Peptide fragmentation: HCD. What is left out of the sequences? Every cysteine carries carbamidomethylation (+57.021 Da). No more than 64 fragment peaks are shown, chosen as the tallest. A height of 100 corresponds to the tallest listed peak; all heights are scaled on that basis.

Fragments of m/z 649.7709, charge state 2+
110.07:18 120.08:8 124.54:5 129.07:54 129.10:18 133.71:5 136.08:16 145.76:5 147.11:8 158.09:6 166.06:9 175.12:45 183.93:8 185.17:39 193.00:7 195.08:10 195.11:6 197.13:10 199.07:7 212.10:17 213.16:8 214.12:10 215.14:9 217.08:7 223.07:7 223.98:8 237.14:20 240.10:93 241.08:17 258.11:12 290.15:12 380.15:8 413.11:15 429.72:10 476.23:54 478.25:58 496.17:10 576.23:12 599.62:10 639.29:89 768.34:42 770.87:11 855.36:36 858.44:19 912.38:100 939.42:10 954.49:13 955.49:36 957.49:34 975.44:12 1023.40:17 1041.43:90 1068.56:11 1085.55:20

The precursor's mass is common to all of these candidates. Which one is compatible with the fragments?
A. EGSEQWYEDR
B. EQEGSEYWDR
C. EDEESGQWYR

The answer is B. The number of matched b and y ions is 3 for A, 9 for B and 1 for C.

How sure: 99%
What each peak is: 136.08: Y immonium, 158.09: y1-NH3, 175.12: y1, 199.07: int SE-H2O, 217.08: int SE, 240.10: b2-H2O, 241.08: b2-NH3, 258.11: b2, 290.15: y2, 476.23: y3, 576.23: y9-H2O^2, 639.29: y4, 768.34: y5, 855.36: y6, 912.38: y7, 1023.40: y8-H2O, 1041.43: y8